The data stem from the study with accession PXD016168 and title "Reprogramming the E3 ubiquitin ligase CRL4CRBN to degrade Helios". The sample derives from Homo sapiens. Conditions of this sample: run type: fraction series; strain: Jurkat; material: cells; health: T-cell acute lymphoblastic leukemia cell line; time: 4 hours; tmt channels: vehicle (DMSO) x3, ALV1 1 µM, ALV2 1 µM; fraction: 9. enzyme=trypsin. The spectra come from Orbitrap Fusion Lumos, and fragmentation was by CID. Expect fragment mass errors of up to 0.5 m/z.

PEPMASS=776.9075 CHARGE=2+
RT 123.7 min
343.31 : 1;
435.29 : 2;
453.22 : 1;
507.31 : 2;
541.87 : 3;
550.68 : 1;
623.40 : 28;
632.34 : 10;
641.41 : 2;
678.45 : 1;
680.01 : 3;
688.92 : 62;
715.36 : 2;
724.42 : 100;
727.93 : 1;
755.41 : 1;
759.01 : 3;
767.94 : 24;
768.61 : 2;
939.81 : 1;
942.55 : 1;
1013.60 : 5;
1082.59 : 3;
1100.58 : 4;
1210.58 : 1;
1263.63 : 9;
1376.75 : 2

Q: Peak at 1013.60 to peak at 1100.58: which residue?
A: gap=86.98; residue=serine (S); residue mass=87.03

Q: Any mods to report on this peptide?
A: Yes, it carries a TMT 6/10/11-plex tag on the N-terminus.

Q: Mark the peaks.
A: y4 (453.22), b1 +(+229.16)-I (343.31), b4 +LGQ (641.41), b7 +EGD (942.55), b8 +A (1013.60), b9 +S (1100.58), b10 +Y (1263.63), b11 +L (1376.75), b4-H2O (623.40), b9-H2O (1082.59), precursor-H2O++ (767.94)

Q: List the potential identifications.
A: (+229.16)-ILGQEGDASYLAS, probability 99%

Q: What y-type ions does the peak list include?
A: y4.